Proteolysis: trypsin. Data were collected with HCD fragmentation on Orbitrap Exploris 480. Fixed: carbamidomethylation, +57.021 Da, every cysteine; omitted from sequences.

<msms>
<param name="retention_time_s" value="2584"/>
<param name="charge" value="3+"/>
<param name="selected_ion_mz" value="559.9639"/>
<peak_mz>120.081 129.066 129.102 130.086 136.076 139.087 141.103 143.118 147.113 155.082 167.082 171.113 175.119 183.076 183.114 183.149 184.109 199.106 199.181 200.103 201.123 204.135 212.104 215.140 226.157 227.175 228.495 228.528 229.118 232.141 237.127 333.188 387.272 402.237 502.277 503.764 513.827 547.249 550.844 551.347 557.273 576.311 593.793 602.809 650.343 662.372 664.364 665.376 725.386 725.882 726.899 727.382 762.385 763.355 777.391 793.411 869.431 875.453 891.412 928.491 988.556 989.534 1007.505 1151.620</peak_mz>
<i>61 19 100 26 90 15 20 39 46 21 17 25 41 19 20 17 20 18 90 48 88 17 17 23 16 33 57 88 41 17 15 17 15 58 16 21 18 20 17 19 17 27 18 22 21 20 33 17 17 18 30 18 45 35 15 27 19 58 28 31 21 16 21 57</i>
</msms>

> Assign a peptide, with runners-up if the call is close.
VEAQVYILSKEEGGR
Posterior probability: 99%
Runners-up: -

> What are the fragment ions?
immonium Y: 136.076
y1: 175.119
a2: 201.123
b2: 229.118
y2: 232.141
y5: 547.249
y10(2+): 576.311
y13(2+): 725.386
y13(2+) iso1: 725.882
y7: 762.385
y8: 875.453
y9: 988.556
y10: 1151.620